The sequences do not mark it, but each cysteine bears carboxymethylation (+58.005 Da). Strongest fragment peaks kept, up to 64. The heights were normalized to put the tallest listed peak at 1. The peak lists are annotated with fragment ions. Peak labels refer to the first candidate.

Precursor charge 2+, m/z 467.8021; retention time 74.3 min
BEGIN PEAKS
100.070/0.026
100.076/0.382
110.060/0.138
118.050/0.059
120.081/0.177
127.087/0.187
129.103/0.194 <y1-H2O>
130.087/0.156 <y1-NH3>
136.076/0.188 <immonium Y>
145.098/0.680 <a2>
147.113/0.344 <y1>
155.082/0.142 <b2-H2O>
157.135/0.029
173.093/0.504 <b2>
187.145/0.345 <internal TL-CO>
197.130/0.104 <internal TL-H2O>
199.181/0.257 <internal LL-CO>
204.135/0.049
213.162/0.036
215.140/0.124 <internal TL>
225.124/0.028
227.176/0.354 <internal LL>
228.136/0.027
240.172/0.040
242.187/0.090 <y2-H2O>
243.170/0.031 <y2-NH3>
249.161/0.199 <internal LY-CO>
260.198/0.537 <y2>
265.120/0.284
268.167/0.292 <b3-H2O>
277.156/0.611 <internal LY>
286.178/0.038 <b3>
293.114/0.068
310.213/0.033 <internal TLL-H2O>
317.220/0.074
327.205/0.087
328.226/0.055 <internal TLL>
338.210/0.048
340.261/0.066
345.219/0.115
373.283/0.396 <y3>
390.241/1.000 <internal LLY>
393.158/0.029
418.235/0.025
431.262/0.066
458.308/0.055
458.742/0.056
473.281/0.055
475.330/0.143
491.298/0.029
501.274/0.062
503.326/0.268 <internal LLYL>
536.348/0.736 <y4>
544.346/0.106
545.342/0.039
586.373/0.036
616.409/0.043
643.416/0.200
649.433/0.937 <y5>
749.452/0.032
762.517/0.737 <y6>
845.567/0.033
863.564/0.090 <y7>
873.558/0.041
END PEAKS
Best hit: ATLLYLLK
Assignment confidence: 0.99
Chemical formula: C46H79N9O11
Calculated mass: 933.5899 Da
Precursor mass error: -0.3 ppm
Cleavages seen: 7 of 7
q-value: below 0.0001
Source protein: Rho GTPase-activating protein 45 (Arhgap45, Q3TBD2)
Residues: 901-908
Protein's organism: Mus musculus
Neutral mass: 933.590 Da
Order not fixed by the main ion series: none

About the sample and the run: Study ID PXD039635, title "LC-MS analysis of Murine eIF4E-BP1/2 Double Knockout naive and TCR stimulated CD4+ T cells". Species: Mus musculus. Sample details: material: CD4+ T cells. The proteins had been digested by trypsin. Mass spectrometer: Orbitrap Fusion.